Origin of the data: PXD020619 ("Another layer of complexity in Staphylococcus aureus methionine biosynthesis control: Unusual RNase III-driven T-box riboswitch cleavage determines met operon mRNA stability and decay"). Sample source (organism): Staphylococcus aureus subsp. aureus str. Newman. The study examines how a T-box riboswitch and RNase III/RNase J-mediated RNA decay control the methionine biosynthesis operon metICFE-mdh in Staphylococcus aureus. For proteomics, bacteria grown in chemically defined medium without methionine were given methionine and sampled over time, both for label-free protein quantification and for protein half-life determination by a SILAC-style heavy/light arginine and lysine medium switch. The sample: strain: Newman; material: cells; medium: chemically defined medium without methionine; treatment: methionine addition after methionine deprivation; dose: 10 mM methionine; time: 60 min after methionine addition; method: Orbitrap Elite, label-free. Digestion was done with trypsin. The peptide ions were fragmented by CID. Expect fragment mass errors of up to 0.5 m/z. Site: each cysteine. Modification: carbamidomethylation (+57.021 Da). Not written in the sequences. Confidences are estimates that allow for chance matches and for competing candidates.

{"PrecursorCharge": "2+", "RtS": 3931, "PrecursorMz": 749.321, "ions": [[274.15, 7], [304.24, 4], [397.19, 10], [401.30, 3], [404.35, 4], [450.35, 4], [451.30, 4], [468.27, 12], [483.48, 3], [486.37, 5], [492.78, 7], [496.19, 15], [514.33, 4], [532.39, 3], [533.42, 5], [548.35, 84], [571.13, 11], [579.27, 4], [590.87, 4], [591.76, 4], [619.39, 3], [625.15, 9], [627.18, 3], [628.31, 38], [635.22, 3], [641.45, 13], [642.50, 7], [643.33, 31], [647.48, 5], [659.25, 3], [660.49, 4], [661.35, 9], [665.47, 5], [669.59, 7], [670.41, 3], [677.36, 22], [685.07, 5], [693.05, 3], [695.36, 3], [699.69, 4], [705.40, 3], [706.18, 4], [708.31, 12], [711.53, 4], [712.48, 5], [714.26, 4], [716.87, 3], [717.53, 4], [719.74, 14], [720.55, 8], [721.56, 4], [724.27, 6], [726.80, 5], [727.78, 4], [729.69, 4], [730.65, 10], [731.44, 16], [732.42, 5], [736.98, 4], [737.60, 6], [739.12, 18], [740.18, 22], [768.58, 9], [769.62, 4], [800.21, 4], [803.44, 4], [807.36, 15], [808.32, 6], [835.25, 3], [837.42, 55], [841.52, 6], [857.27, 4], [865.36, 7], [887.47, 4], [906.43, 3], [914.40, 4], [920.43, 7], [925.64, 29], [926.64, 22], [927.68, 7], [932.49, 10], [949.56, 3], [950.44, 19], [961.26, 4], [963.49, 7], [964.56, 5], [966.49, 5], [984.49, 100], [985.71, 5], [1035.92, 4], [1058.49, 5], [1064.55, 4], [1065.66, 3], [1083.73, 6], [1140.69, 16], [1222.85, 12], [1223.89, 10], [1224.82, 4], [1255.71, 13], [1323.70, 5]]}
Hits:
1) EIDGVM[Oxidation]CEPFER	confident, 99%
Modified residues: oxidation on M6; Chemical formula: C62H96N16O23S2; Monoisotopic mass: 1496.6276 Da; Matched intensity: 50%; From protein: Large ribosomal subunit assembly factor BipA (bipA, A0A0H3KC48); Taxon: Staphylococcus aureus; Order not fixed by the main ion series: E1-I2, G4-V5
Labelled peaks: 304.24 = y2; 397.19 = b4-H2O; 451.30 = y3; 486.37 = a5; 496.19 = b5-H2O; 514.33 = b5; 548.35 = y4; 571.13 = y9 2+; 628.31 = y10 2+; 643.33 = b6-H2O; 661.35 = b6; 677.36 = y5; 740.18 = parent-H2O 2+; 803.44 = b7-H2O; 837.42 = y6; 932.49 = b8-H2O; 950.44 = b8; 966.49 = y7-H2O; 984.49 = y7; 1140.69 = y9; 1255.71 = y10; 1323.70 = b11